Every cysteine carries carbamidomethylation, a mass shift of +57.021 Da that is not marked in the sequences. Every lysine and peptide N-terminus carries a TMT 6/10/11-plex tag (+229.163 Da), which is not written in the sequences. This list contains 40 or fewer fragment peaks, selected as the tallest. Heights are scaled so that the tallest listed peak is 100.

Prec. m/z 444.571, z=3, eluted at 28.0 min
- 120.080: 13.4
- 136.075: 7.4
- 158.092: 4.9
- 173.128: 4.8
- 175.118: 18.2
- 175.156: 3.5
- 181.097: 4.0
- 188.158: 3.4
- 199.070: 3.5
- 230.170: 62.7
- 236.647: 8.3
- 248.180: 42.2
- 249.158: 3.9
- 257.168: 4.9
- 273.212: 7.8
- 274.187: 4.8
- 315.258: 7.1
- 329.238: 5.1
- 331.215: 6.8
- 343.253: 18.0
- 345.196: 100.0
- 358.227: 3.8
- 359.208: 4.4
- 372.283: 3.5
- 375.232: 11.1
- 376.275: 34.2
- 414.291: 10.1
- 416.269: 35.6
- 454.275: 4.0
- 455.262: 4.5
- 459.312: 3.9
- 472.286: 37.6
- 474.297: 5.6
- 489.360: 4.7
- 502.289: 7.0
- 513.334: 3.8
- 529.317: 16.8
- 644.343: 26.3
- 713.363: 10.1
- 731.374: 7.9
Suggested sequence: LADDSEPTVR
Estimated confidence: very strong, 99%
Formula: C53[13C]4H95N14[15N]O21
Calculated monoisotopic mass: 1330.6931 Da
Matched intensity: 44%
Bonds covered: 9 of 9
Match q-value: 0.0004
From protein: Serine/threonine-protein phosphatase 4 regulatory subunit 1 (PPP4R1, Q8TF05)
Protein positions: 94-103
Neutral mass: 1330.691 Da
Order taken from the database: none
Fragment assignments:
- 158.092: y1-NH3
- 175.118: y1
- 230.170: whole tag
- 236.647: y4(2+)
- 274.187: y2
- 315.258: a1
- 343.253: b1
- 375.232: y3
- 414.291: b2
- 454.275: y4-H2O
- 455.262: y4-NH3
- 472.286: y4
- 529.317: b3
- 644.343: b4
- 713.363: b5-H2O
- 731.374: b5

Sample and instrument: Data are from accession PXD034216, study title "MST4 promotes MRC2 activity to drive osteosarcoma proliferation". organism=Homo sapiens. Protease: trypsin. MS2 spectra: HCD, acquired on Orbitrap Fusion.